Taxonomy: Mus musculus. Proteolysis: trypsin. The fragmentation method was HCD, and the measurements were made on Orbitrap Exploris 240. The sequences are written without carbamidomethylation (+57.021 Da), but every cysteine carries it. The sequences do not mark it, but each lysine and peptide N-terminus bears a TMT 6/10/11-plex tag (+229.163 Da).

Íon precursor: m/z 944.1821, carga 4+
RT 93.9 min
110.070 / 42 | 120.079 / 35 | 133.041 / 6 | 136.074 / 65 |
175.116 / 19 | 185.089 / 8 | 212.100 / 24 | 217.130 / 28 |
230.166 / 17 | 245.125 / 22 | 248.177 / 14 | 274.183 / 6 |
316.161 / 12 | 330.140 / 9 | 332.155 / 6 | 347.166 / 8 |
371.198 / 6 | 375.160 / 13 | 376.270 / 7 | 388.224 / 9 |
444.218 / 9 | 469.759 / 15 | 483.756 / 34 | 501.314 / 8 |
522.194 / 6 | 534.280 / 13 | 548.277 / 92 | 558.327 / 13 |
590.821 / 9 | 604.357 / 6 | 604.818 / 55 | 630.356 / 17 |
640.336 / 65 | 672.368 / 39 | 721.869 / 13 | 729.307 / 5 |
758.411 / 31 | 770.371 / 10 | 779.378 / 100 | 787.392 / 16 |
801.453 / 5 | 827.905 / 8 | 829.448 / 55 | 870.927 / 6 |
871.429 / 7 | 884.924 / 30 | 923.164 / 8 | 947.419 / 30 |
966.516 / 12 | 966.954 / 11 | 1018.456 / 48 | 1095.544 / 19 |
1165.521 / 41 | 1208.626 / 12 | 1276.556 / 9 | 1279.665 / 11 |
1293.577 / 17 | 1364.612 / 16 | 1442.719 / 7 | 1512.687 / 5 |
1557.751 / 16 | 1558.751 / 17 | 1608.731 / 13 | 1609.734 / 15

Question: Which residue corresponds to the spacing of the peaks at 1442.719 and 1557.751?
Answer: The distance between the peaks is 115.032, which fits the residue mass of aspartate (D), 115.027.

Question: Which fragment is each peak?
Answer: 175.116 y1 | 274.183 y2 | 388.224 y3 | 558.327 y5 | 672.368 y6 | 787.392 y7 | 947.419 y8 | 1018.456 y9 | 1165.521 y10 | 1293.577 y11 | 1364.612 y12 | 1608.731 y14 | 501.314 b3 | 630.356 b4 | 758.411 b5 | 829.448 b6 | 483.756 b7²⁺ | 1095.544 b8 | 548.277 b8²⁺ | 1208.626 b9 | 604.818 b9²⁺ | 1279.665 b10 | 640.336 b10²⁺ | 1442.719 b11 | 721.869 b11²⁺ | 1557.751 b12 | 779.378 b12²⁺ | 827.905 b13²⁺ | 884.924 b14²⁺ | 371.198 y3-NH3 | 770.371 y7-NH3 | 1276.556 y11-NH3 | 801.453 a6 | 185.089 int. SP | 212.100 int. PN | 217.130 int. PF-CO | 245.125 int. PF | 316.161 int. PFA | 332.155 int. SPF | 347.166 int. FAQ | 375.160 int. PNY | 444.218 int. PFAQ | 522.194 int. PNYM[Oxidation] | 110.070 immonium H | 120.079 immonium F | 133.041 immonium C(cam) | 136.074 immonium Y | 230.166 whole tag | 1558.751 b12 13C | 1609.734 y14 13C

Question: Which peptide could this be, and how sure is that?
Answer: SIAEQAHELAYDPNYM[Oxidation]SPFAQFACDNGLNVR [confident, 99%]

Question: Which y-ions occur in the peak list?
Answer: y1, y2, y3, y5, y6, y7, y8, y9, y10, y11, y12 and y14.

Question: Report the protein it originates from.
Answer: Protein phosphatase PTC7 homolog (Pptc7, Q6NVE9), residues 261 to 291.

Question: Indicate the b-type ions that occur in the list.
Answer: b3, b4, b5, b6, b7, b8, b9, b10, b11, b12, b13 and b14.